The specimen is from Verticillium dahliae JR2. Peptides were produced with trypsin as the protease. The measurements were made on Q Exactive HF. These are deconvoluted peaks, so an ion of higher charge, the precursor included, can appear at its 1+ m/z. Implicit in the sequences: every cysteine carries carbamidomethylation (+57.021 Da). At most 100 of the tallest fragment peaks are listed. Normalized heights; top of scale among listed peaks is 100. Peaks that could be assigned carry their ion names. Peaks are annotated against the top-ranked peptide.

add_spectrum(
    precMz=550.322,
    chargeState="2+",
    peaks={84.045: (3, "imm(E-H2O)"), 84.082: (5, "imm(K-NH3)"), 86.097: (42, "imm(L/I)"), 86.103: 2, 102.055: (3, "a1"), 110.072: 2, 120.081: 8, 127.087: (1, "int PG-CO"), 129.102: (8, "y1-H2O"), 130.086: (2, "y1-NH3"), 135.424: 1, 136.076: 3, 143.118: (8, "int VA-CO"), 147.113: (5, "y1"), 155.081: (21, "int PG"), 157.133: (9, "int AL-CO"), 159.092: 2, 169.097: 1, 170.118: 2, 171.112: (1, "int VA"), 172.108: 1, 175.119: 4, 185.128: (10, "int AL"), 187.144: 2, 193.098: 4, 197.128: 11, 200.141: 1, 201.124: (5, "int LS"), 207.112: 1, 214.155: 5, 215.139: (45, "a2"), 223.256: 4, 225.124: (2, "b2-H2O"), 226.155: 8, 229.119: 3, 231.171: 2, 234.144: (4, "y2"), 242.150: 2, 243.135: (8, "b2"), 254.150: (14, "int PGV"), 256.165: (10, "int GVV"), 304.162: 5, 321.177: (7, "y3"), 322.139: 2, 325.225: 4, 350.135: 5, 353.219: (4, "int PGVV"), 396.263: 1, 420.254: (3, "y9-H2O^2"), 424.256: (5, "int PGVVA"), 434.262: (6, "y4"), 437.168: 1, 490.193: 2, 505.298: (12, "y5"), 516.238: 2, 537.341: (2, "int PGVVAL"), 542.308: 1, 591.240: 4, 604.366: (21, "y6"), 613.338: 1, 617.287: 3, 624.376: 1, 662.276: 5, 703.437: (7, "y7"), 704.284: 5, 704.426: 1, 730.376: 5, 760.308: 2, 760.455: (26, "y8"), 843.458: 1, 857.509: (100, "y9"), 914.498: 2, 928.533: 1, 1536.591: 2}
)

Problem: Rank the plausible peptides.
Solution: ELPGVVALSSK (99%)